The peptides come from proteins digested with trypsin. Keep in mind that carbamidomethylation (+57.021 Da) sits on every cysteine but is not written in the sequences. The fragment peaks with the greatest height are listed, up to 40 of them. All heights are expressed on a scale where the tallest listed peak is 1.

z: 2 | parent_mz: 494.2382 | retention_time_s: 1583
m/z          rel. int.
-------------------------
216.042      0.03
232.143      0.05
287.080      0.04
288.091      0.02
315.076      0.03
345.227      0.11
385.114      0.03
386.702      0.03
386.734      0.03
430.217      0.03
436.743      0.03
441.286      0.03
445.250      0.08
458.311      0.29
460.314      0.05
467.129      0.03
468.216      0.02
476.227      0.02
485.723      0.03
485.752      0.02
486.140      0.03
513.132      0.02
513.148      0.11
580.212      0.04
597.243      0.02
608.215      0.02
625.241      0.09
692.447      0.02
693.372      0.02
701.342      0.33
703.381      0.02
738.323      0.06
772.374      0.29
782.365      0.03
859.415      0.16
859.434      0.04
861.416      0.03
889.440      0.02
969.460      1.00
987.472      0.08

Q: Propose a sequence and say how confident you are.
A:
  QSAY(ph)LLGR: near certain, 99%

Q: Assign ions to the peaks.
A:
* 216.04 = Imm-Y(ph)
* 232.14 = y2
* 287.08 = int(AY(ph)-CO)
* 315.08 = int(AY(ph))
* 345.23 = y3
* 441.29 = y4-NH3
* 445.25 = precursor-H3PO4 2+
* 458.31 = y4
* 485.72 = precursor-NH3 2+
* 625.24 = b5-H2O
* 701.34 = y5
* 738.32 = b6-H2O
* 772.37 = y6
* 859.42 = y7
* 987.47 = precursor

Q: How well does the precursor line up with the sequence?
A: m/z calculated: 494.2366. Resulting error: +3.2 ppm.

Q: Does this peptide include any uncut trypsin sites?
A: Count: 0.

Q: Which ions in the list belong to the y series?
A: y2, y3, y4, y5, y6 and y7.

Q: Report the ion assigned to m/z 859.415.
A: That peak, m/z 859.415, is y7: the last 7 residues (SAYLLGR), charge 1+.